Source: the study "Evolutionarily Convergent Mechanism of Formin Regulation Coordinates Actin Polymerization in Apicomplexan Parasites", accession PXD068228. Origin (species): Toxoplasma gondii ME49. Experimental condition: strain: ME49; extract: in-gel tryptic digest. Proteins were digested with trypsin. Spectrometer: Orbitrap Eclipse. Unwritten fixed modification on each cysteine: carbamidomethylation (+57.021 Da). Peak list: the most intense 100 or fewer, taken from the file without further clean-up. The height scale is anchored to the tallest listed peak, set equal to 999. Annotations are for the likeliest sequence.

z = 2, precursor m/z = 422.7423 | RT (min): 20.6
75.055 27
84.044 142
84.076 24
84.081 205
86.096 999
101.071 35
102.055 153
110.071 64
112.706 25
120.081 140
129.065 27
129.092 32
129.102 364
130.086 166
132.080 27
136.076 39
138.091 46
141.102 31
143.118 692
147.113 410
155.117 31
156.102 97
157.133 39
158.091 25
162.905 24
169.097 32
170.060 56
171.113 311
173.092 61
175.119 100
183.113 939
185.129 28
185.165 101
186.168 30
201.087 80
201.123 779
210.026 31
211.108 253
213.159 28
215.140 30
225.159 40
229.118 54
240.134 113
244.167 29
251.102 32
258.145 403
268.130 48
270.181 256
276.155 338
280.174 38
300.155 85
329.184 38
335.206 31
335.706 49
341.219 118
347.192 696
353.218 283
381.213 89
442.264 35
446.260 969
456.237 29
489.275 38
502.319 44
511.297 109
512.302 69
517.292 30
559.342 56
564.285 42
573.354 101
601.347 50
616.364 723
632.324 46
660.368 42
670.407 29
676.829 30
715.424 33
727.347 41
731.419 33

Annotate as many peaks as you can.
147.113  y1 +K
276.155  y2 +E
347.192  y3 +A
446.260  y4 +V
559.342  y5 +I
280.174  y5^2
616.364  y6 +G
229.118  b2 +EV
129.102  y1-H2O
130.086  y1-NH3
329.184  y3-H2O
211.108  b2-H2O
268.130  b3-H2O
381.213  b4-H2O
102.055  a1
201.123  a2
258.145  a3
143.118  int(GI-CO)
171.113  int(GI)
173.092  int(AE-CO)
185.165  int(IV-CO)
201.087  int(AE)
213.159  int(IV)
270.181  int(VGI)
300.155  int(VAE)
341.219  int(GIVA)
84.044  immonium E-H2O
84.081  immonium K-NH3
86.096  immonium L/I
186.168  int(IV-CO) iso1

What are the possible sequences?
- EVGIVAEK (99%)